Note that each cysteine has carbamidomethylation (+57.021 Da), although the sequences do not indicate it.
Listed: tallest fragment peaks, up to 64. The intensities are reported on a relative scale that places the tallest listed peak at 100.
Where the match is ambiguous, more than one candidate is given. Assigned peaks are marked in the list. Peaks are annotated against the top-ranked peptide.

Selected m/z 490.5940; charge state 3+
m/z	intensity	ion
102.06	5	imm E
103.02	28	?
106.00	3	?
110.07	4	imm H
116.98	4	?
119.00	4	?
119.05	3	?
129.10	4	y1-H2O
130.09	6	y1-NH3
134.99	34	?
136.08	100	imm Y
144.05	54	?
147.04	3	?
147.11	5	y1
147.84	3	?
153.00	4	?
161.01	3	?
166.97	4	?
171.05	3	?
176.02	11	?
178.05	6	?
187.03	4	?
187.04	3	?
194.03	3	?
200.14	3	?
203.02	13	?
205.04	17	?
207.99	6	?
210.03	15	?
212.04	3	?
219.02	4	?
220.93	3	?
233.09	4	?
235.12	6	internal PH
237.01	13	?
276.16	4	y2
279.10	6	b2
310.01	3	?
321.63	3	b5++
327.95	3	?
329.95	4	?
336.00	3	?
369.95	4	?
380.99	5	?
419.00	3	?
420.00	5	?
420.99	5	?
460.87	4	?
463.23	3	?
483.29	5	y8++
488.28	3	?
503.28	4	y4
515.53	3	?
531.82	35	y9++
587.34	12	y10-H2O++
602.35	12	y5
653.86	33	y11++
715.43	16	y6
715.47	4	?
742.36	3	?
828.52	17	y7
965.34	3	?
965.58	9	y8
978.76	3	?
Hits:
#1 YDEPHLLVNIEK - almost certain
Calculated mass: 1468.7562 Da; Matched intensity: 47%; From protein: Myb/SANT-like DNA-binding domain-containing protein 4 (MSANTD4, Q8NCY6); Protein positions: 198-209; Observed mass: 1468.760 Da; Order not fixed by the main ion series: N9-I10

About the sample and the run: organism=Homo sapiens. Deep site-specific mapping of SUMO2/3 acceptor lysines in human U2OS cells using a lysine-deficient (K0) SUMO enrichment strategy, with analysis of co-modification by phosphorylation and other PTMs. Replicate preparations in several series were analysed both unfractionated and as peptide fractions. Experimental condition: strain: U2OS; material: cells; method: Q Exactive HF; fraction: F1. Peptides were fragmented with HCD.